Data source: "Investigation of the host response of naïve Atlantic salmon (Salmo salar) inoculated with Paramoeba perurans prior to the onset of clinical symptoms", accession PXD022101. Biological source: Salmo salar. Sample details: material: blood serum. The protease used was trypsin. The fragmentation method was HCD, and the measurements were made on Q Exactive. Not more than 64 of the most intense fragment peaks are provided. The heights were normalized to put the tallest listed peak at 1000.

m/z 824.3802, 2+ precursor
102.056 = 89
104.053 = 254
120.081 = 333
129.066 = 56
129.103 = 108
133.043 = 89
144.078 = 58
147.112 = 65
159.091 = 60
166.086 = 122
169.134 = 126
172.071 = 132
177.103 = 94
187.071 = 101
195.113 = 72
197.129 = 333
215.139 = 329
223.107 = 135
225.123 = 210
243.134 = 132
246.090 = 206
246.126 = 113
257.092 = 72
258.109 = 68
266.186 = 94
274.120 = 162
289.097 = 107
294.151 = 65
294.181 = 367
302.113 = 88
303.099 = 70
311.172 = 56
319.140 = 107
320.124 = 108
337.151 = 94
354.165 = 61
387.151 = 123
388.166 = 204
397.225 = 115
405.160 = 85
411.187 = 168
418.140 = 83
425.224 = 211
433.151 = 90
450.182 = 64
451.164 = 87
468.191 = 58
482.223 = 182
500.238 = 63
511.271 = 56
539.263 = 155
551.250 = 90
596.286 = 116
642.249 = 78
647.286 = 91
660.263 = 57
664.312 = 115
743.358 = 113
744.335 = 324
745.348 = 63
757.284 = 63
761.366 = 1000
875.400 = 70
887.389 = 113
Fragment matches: y(1) +F at 166.09; y(2) +G at 223.11; y(3) +N at 337.15; y(4) +M at 468.19; y(6) +PV at 664.31; y(7) +P at 761.37; y(8) +N at 875.40; b(2) +EI at 243.13; b(5) +EGA at 500.24; b(6) +C[Carbamidomethyl] at 660.26; b(8) +IN at 887.39; y(3)-H2O at 319.14; y(3)-NH3 at 320.12; y(4)-H2O at 450.18; y(4)-NH3 at 451.16; y(6)-NH3 at 647.29; y(7)-NH3 at 744.34; b(2)-H2O at 225.12; b(3)-H2O at 354.17; b(4)-H2O at 411.19; b(5)-H2O at 482.22; b(6)-H2O at 642.25; a(1) at 102.06; a(2) at 215.14; int GA at 129.07; int NG-CO at 144.08; int PV-CO at 169.13; int NG at 172.07; int EG at 187.07; int PP at 195.11; int PV at 197.13; int MN at 246.09; int C[Carbamidomethyl]I-CO at 246.13; int EGA at 258.11; int C[Carbamidomethyl]I at 274.12; int GAC[Carbamidomethyl] at 289.10; int PPV at 294.18; int C[Carbamidomethyl]IN at 388.17; int EGAC[Carbamidomethyl] at 418.14; int PPVM at 425.22; int PPVMN at 539.26; int PPVMNG at 596.29; imm(M) at 104.05; imm(F) at 120.08; imm(C(cam)) at 133.04
Sequence: EIEGAC[Carbamidomethyl]INPPVMNGF (confident, 99%)
Mods: carbamidomethylation on C6
Explained intensity: 82%
Cleavages seen: 10 of 14
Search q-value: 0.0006
Neutral mass: 1646.746 Da
Order not shown by the fragments: E1-I2, E3-A5, P10-V11